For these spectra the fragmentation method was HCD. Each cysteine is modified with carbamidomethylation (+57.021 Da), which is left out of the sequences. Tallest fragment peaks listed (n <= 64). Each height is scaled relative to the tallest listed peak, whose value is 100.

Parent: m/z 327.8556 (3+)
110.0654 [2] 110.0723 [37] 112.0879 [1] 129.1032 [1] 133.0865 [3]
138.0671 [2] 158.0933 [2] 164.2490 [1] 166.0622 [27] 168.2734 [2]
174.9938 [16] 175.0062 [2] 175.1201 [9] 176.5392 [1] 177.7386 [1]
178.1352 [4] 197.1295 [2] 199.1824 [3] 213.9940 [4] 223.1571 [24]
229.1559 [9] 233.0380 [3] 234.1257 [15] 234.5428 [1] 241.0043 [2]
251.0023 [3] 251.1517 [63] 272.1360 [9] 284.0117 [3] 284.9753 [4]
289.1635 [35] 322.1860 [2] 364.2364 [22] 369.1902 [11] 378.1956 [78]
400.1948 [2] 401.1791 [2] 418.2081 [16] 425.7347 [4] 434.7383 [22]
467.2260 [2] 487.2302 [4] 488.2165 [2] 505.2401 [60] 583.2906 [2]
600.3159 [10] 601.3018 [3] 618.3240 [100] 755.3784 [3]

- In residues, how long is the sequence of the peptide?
  8 residues in total.

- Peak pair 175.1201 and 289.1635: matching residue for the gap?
  Peak-to-peak difference 114.0434; matches asparagine (N), residue mass 114.0429.

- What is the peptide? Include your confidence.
    LIHLSENR (0.99)

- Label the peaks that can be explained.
  110.0723	H immonium
112.0879	R-NH3 immonium
158.0933	y(1)-NH3
175.1201	y(1)
199.1824	a(2)
223.1571	internal IH-CO
251.1517	internal IH
272.1360	y(2)-NH3
289.1635	y(2)
364.2364	b(3)
369.1902	y(6)-H2O(2+)
378.1956	y(6)(2+)
400.1948	y(3)-H2O
401.1791	y(3)-NH3
418.2081	y(3)
425.7347	y(7)-H2O(2+)
434.7383	y(7)(2+)
467.2260	internal HLSE
487.2302	y(4)-H2O
488.2165	y(4)-NH3
505.2401	y(4)
600.3159	y(5)-H2O
601.3018	y(5)-NH3
618.3240	y(5)
755.3784	y(6)

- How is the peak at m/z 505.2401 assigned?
  m/z 505.2401 = y(4); the last 4 residues (SENR), charge 1+.

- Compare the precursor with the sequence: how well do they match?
  That is an error of +4.7 ppm, since the calculated m/z is 327.8541.